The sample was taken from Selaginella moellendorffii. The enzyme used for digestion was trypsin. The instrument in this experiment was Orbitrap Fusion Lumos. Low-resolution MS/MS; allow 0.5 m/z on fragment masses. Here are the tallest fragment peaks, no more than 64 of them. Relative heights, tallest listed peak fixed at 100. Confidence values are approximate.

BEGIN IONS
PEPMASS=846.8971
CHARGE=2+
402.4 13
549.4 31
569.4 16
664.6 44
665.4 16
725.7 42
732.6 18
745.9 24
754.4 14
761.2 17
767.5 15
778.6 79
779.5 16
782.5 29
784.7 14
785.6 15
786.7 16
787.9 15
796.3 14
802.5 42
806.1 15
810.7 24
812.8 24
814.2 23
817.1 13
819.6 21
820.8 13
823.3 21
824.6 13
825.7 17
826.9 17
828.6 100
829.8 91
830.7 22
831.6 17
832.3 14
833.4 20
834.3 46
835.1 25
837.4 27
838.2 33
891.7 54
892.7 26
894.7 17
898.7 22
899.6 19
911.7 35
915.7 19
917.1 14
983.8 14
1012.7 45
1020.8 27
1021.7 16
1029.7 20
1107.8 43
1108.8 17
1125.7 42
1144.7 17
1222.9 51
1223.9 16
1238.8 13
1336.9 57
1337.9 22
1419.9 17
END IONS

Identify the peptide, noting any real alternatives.
DGALNDSELNDFQVR, probability 99%

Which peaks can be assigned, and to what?
y3 402.4, y4 549.4, b6-NH3 569.4, y5 664.6, y5 13C 665.4, y12²⁺ 725.7, y13²⁺ 761.2, y6 778.6, y6 13C 779.5, b8-NH3 785.6, b8 802.5, p-H2O²⁺ 838.2, y7 891.7, y7 13C 892.7, b9-NH3 898.7, b9 915.7, b10-NH3 1012.7, y8 1020.8, y8 13C 1021.7, b10 1029.7, y9 1107.8, y9 13C 1108.8, b11 1144.7, y10 1222.9, y10 13C 1223.9, y11 1336.9, y11 13C 1337.9, b13 1419.9

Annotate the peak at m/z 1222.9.
That peak, m/z 1222.9, is y10: the last 10 residues (DSELNDFQVR), charge 1+.

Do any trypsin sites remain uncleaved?
Missed cleavages: none.

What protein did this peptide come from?
Mitochondrial Rho GTPase (Miro-2, D8TDD0), residues 205 to 219; the same sequence is also encoded elsewhere (other genes: 1).